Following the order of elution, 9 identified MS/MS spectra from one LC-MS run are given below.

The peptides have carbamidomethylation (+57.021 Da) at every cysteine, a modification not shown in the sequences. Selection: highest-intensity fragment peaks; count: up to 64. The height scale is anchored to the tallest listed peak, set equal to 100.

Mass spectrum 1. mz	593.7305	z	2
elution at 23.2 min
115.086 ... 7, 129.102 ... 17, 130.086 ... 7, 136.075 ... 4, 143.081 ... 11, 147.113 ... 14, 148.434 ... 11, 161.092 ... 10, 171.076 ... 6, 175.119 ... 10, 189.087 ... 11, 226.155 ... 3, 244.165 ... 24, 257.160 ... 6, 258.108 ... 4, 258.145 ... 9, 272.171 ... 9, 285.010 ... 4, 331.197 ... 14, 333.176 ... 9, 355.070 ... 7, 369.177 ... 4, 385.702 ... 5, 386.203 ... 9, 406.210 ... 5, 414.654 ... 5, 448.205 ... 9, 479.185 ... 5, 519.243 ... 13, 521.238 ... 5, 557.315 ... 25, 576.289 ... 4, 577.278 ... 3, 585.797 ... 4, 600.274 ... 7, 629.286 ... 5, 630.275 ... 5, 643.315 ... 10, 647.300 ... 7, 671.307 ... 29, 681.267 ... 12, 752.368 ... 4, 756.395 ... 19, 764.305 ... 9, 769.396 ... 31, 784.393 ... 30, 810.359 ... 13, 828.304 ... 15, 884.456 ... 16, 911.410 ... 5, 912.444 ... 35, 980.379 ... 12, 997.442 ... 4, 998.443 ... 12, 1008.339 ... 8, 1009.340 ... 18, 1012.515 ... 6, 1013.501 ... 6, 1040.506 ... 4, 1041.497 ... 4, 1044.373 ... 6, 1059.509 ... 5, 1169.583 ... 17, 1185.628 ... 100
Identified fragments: 129.10 y(1)-H2O, 828.30 y(6), 147.11 y(1), 681.27 y(5), 980.38 y(8)-CH4SO, 143.08 b(2), 764.31 y(6)-CH4SO, 115.09 a(2), 130.09 y(1)-NH3, 1044.37 y(8), 406.21 y(3), 521.24 y(4), 414.65 y(6)++
Putative peptide: AASEM(ox)CDCVK, 90%
Calculated mass: 1185.4464 Da; Explained intensity: 17%; Residues the ladder does not order: S3-E4, C8-V9

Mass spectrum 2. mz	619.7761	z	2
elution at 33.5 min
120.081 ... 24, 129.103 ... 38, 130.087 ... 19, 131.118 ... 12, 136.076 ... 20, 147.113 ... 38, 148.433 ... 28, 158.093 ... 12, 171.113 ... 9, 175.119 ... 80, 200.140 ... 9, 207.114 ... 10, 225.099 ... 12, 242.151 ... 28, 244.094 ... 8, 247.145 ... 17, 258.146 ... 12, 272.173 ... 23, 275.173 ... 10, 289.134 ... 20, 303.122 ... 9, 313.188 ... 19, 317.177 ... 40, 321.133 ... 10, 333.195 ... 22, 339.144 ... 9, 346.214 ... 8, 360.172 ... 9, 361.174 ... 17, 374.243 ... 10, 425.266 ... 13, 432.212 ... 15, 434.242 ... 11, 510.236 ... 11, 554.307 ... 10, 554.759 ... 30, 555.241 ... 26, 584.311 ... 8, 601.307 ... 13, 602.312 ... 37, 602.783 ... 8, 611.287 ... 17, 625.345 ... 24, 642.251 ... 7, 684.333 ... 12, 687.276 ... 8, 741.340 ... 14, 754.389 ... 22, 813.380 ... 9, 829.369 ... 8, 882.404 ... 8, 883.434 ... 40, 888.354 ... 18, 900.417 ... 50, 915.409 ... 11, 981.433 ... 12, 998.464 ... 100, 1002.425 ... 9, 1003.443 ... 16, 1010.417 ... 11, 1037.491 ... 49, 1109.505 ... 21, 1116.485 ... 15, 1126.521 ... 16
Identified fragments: 900.42 y(7), 1037.49 y(8), 129.10 y(1)-H2O, 147.11 y(1), 333.20 y(2), 136.08 immonium Y, 130.09 y(1)-NH3, 888.35 b(8)-H2O, 684.33 y(5), 510.24 y(8)-H2O++, 434.24 y(3), 321.13 b(3)-H2O, 813.38 y(6), 339.14 b(3), 882.40 y(7)-H2O, 642.25 b(6)
Putative peptide: NSHSESYTWK, 99%
Calculated mass: 1237.5364 Da; Explained intensity: 26%; Protein: Cytochrome b5 domain-containing protein 1 (g.11296, A0A1B6FRZ1); Residues the ladder does not order: N1-S2
Likely co-fragmented peptide: IQDEEAEHIR [z=2] - 175.12 y(1), 242.15 b(2), 425.27 y(3), 554.31 y(4), 625.35 y(5), 754.39 y(6), 883.43 y(7), 998.46 y(8), 1126.52 y(9)

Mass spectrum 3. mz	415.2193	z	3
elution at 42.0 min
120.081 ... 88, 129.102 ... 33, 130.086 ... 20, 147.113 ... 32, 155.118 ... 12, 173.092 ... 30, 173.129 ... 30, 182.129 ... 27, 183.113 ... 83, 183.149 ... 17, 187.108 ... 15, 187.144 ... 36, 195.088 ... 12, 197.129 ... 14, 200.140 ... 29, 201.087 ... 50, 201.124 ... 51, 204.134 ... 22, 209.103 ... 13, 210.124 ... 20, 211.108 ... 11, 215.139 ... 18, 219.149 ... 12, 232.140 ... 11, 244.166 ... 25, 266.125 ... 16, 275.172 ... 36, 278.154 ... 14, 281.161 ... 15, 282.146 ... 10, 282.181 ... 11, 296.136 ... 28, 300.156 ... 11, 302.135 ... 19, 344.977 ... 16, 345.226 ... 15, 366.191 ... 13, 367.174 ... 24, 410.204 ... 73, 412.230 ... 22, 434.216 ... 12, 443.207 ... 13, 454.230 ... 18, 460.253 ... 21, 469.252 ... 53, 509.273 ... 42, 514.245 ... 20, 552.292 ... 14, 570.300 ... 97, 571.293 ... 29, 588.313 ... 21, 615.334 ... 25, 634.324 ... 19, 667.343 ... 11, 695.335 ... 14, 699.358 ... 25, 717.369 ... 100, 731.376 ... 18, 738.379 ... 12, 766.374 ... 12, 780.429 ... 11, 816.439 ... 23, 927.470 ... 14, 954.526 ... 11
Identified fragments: 570.30 y(5)-H2O, 129.10 y(1)-H2O, 147.11 y(1), 571.29 y(5)-NH3, 200.14 a(2), 244.17 y(2), 588.31 y(5), 130.09 y(1)-NH3, 210.12 b(2)-H2O, 695.34 b(7)-H2O, 211.11 b(2)-NH3, 300.16 b(5)++
Putative peptide: NIEKNGGTWPK, 90%
Calculated mass: 1242.6357 Da; Explained intensity: 20%; Protein: PDZ domain-containing protein (g.8509, A0A1B6FKK2); Residues the ladder does not order: N1-N5, G7-W9

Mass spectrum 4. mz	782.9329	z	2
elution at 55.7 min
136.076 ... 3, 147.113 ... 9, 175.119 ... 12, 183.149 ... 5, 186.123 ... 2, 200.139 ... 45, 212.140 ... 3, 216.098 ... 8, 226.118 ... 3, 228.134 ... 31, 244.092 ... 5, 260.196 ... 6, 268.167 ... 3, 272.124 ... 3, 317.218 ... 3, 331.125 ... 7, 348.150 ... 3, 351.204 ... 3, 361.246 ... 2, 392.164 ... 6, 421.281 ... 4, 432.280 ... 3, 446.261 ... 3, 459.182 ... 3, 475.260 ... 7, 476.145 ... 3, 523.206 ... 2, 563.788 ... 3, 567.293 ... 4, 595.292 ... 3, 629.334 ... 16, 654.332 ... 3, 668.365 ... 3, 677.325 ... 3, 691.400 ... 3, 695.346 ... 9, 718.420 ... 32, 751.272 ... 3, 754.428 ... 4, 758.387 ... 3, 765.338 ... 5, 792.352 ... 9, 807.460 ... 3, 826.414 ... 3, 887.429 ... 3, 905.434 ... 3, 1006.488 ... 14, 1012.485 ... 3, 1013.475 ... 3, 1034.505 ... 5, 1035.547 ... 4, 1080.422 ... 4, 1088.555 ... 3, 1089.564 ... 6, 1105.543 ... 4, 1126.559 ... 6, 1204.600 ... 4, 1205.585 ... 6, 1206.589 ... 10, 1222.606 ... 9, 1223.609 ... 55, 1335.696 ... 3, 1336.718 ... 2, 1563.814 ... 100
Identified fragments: 147.11 y(1), 260.20 y(2), 1034.51 b(9), 567.29 b(10)++, 1204.60 b(11), 432.28 y(4), 212.14 b(2)-H2O, 1335.70 y(12), 668.37 y(12)++, 887.43 b(8), 807.46 y(7), 361.25 y(3)
Putative peptide: TKDGKDIEFVATIK, 90%
Calculated mass: 1563.8508 Da; Explained intensity: 9%; Residues the ladder does not order: T1-K2, D3-I7

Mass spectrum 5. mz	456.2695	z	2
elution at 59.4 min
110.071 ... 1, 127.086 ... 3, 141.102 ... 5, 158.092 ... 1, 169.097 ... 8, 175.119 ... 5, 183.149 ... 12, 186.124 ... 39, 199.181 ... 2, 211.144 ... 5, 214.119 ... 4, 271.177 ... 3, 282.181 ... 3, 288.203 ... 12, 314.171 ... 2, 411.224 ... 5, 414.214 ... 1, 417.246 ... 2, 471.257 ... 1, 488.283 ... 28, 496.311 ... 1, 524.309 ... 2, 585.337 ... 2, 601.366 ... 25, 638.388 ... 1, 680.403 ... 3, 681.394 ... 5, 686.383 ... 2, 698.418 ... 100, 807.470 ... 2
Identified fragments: 698.42 y(6), 186.12 a(2), 488.28 y(4), 601.37 y(5), 288.20 y(2), 183.15 internal-PL-CO, 175.12 y(1), 681.39 y(6)-NH3, 411.22 internal-PLAE, 211.14 internal-PL, 214.12 b(2), 282.18 internal-PLA, 680.40 y(6)-H2O, 271.18 y(2)-NH3, 417.25 y(3), 524.31 internal-PLAEL, 314.17 internal-LAE, 471.26 y(4)-NH3, 158.09 y(1)-NH3
Putative peptide: NVPLAELR, 99%
Calculated mass: 910.5236 Da; Explained intensity: 90%; Protein: Cytochrome b-c1 complex subunit Rieske, mitochondrial (g.17934, A0A1B6H430); Residues the ladder does not order: N1-V2

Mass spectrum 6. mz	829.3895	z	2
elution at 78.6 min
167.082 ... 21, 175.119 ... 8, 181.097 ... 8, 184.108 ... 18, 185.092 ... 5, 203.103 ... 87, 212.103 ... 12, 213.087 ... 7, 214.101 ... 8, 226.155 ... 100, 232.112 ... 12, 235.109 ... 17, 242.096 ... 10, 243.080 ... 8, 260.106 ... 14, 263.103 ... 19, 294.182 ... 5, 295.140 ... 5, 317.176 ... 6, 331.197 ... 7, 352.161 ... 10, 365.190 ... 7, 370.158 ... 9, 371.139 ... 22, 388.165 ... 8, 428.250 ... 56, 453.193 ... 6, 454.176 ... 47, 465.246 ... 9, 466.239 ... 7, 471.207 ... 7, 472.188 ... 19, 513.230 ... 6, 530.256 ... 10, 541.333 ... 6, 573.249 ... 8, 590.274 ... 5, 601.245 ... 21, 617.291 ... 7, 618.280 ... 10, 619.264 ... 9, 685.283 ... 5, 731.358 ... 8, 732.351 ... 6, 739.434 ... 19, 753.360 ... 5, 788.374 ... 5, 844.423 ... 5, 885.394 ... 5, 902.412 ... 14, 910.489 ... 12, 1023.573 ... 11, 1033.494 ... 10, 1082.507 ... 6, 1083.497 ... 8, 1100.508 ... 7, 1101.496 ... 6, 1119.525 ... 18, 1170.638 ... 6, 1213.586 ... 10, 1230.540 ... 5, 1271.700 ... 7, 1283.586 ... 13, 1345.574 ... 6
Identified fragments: 263.10 b(2), 1119.53 y(10), 235.11 a(2), 530.26 y(4), 175.12 y(1), 617.29 y(5), 513.23 y(4)-NH3, 844.42 y(7)
Putative peptide: DFLYSSTNLSPEER, 90%
Calculated mass: 1656.7631 Da; Explained intensity: 11%; Protein: Ubiquitin carboxyl-terminal hydrolase (g.32156, A0A1B6FL35); Residues the ladder does not order: D1-F2, L3-Y4, S5-T7, N8-L9, P11-E13

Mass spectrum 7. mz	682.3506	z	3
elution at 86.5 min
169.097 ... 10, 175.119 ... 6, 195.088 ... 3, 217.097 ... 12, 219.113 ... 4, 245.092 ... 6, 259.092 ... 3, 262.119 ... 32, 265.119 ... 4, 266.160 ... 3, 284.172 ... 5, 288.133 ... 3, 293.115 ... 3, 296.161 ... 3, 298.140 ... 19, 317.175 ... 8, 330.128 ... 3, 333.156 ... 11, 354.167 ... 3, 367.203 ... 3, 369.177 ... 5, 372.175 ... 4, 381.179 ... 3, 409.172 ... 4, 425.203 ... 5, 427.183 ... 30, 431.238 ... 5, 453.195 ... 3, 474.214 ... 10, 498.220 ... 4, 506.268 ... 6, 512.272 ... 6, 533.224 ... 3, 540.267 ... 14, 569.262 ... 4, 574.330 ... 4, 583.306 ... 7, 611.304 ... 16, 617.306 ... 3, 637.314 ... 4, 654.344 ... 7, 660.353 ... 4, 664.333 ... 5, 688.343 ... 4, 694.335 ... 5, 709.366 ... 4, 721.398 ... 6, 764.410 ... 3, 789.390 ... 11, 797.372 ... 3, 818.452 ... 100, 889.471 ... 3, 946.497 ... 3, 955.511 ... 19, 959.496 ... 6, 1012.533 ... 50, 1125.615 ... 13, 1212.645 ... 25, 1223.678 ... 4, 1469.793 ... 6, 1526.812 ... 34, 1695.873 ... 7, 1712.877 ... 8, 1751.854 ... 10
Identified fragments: 818.45 y(8), 1012.53 y(10), 1526.81 y(16), 262.12 b(2), 1212.65 y(12), 955.51 y(9), 1125.62 y(11), 333.16 b(3), 1712.88 y(17), 1695.87 y(17)-NH3, 721.40 y(7), 245.09 b(2)-NH3, 1469.79 y(15), 175.12 y(1), 219.11 internal-FA, 574.33 y(6), 195.09 internal-GH
Putative peptide: FNAWGGSLSIGHPFAATGVR, 99%
Calculated mass: 2044.0279 Da; Explained intensity: 53%; Protein: acetyl-CoA C-acyltransferase (g.33211, A0A1B6GNW6); Residues the ladder does not order: F1-N2, G6-L8, A15-V19

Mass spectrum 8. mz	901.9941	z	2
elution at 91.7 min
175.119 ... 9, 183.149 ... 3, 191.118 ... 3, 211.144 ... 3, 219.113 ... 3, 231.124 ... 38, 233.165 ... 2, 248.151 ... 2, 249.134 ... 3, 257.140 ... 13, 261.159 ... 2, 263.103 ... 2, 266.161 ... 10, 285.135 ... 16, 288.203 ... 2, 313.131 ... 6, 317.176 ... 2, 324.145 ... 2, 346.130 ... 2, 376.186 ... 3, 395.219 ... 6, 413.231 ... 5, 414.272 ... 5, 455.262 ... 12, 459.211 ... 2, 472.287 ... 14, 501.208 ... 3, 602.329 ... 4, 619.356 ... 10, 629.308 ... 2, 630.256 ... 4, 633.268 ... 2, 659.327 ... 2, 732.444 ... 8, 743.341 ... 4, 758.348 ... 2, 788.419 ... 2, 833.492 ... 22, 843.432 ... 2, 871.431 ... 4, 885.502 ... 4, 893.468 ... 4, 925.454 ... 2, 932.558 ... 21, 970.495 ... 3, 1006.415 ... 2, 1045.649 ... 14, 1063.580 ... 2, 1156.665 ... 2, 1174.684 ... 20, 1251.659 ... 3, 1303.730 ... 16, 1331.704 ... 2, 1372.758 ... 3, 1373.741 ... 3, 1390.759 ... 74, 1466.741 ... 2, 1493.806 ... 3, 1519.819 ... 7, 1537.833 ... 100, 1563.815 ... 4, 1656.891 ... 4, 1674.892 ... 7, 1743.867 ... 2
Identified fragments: 1537.83 y(13), 1390.76 y(12), 833.49 y(7), 932.56 y(8), 1174.68 y(10), 1303.73 y(11), 285.14 internal-HF, 472.29 y(4), 1045.65 y(9), 257.14 internal-HF-CO, 455.26 y(4)-NH3, 619.36 y(5), 266.16 b(2), 175.12 y(1), 732.44 y(6), 1519.82 y(13)-H2O, 1674.89 y(14), 395.22 b(3)-H2O, 413.23 b(3), 602.33 y(5)-NH3, 871.43 b(7), 1656.89 y(14)-H2O, 249.13 b(2)-NH3, 970.50 b(8), 1373.74 y(12)-NH3, 1372.76 y(12)-H2O, 501.21 internal-HFSE, 261.16 internal-LF, 248.15 b(2)-H2O, 459.21 internal-SEEL, 843.43 a(7), 758.35 b(6), 233.17 internal-LF-CO, 1331.70 b(11), 288.20 y(2), 1156.67 y(10)-H2O, 629.31 b(5)
Putative peptide: KHFSEELVTLFPSIR, 99%
Calculated mass: 1801.9727 Da; Explained intensity: 79%; Protein: MICOS complex subunit MIC60 (g.36590, A0A1B6F2J6); Residues the ladder does not order: P12-S13

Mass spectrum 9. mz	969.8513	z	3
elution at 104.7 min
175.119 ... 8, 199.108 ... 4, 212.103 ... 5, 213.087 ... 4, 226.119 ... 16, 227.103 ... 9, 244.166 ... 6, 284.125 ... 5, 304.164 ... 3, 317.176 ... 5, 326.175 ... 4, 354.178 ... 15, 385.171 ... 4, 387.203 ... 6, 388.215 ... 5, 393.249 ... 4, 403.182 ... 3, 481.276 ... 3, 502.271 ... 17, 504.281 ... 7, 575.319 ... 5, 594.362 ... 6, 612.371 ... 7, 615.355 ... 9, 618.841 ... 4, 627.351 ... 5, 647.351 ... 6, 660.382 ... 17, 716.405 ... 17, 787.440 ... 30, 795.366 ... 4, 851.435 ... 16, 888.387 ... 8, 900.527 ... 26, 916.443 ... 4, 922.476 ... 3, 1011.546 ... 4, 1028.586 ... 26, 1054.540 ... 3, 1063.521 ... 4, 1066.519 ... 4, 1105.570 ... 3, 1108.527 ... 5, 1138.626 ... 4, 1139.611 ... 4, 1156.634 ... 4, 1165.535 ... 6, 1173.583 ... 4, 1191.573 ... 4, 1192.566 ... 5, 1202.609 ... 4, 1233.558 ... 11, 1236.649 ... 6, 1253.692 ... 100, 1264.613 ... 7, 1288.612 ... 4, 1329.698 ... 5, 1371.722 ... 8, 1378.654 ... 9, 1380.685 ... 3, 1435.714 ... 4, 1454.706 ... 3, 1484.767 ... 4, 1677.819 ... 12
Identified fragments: 1253.69 y(11), 787.44 y(7), 1028.59 y(9), 900.53 y(8), 716.41 y(6), 502.27 y(4), 226.12 internal-PQ, 354.18 internal-PQQ, 615.36 y(5), 227.10 internal-PE, 175.12 y(1), 612.37 b(7), 594.36 b(7)-H2O, 1329.70 b(14), 627.35 y(11)++, 618.84 y(11)-NH3++, 199.11 internal-PE-CO, 1011.55 y(9)-NH3, 1139.61 y(10)-NH3, 213.09 internal-DP, 1156.63 y(10), 1138.63 y(10)-H2O, 403.18 internal-IDSS, 481.28 b(6)-H2O
Putative peptide: VGAGTLLIDSSTVDPEVPQQLATIAQQR, 90%
Calculated mass: 2906.5349 Da; Explained intensity: 59%; Protein: 3-hydroxyisobutyrate dehydrogenase (g.9512, A0A1B6GZS7); Residues the ladder does not order: V1-L7, I8-D14, P15-V17, A25-Q27

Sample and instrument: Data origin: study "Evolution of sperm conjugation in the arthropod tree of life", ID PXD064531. The sample: organism: Cuerna striata; material: spermatostyles (pooled from several males); extract: SDS-PAGE gel slice, in-gel tryptic digest; fraction: gel slice 3. Proteins were subjected to digestion with trypsin. Acquisition was done on Orbitrap Fusion Lumos.